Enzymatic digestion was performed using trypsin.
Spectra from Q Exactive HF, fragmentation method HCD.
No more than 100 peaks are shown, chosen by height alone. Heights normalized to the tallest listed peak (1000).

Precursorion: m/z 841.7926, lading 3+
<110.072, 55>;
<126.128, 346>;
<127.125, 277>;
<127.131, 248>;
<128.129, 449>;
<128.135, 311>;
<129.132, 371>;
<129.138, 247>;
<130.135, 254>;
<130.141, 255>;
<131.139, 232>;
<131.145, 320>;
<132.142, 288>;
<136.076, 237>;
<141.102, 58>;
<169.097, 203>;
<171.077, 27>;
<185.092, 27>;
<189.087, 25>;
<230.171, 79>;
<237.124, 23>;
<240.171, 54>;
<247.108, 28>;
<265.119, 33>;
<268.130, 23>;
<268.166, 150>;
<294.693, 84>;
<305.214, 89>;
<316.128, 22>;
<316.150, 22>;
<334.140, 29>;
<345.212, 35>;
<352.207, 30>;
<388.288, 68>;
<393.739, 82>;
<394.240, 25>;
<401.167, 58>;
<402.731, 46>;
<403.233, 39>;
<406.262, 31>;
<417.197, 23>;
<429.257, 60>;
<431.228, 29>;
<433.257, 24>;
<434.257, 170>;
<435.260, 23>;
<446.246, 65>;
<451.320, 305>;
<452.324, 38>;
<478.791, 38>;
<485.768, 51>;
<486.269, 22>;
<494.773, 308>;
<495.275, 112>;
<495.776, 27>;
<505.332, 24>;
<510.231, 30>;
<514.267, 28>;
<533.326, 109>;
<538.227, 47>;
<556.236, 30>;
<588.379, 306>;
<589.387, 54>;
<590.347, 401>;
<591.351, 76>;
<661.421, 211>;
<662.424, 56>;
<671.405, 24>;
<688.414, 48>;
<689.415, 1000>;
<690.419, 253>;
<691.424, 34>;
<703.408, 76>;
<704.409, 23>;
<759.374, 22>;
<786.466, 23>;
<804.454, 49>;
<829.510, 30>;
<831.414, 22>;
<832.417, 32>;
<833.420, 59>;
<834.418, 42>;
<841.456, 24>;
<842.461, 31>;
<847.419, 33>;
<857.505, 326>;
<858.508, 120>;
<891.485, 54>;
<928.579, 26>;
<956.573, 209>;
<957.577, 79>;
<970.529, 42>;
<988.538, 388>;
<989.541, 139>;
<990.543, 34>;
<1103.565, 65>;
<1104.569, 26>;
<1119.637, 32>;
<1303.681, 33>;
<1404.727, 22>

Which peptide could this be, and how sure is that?
(+304.21)-EVGVPAVYTSLDPSTDHK(+304.21) 99%

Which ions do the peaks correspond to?
110.072 imm. H, 126.128 tag reporter, 127.125 tag reporter, 127.131 tag reporter, 128.129 tag reporter, 128.135 tag reporter, 129.132 tag reporter, 129.138 tag reporter, 130.135 tag reporter, 130.141 tag reporter, 131.139 tag reporter, 131.145 tag reporter, 132.142 tag reporter, 136.076 imm. Y, 141.102 int PA-CO, 169.097 int PA, 171.077 int TS-H2O, 185.092 int PS, 189.087 int TS, 237.124 int YT-CO, 247.108 int YT-H2O, 265.119 int YT, 268.166 int VPA, 294.693 y2++, 305.214 cleaved tag, 316.150 int SLD, 352.207 y3++, 401.167 int DPST, 402.731 y4++, 403.233 y4++ 13C, 406.262 a1, 417.197 int TSLD, 431.228 int PAVY, 434.257 b1, 435.260 b1 13C, 446.246 y5++, 451.320 y1, 452.324 y1 13C, 485.768 y6-H2O++, 486.269 y6-H2O++ 13C, 494.773 y6++, 495.275 y6++ 13C, 495.776 y6++ 13C2, 505.332 a2, 533.326 b2, 538.227 int PSTDH, 588.379 y2, 589.387 y2 13C, 590.347 b3, 591.351 b3 13C, 661.421 a4, 662.424 a4 13C, 671.405 b4-H2O, 689.415 b4, 690.419 b4 13C, 691.424 b4 13C2, 703.408 y3, 704.409 y3 13C, 786.466 b5, 804.454 y4, 829.510 a6, 857.505 b6, 858.508 b6 13C, 891.485 y5, 928.579 a7, 956.573 b7, 957.577 b7 13C, 970.529 y6-H2O, 988.538 y6, 989.541 y6 13C, 990.543 y6 13C2, 1103.565 y7, 1104.569 y7 13C, 1119.637 b8, 1303.681 y9, 1404.727 y10

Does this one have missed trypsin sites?
The peptide contains none.

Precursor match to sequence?
The calculated m/z equals 841.7911; accordingly, the error equals +1.8 ppm.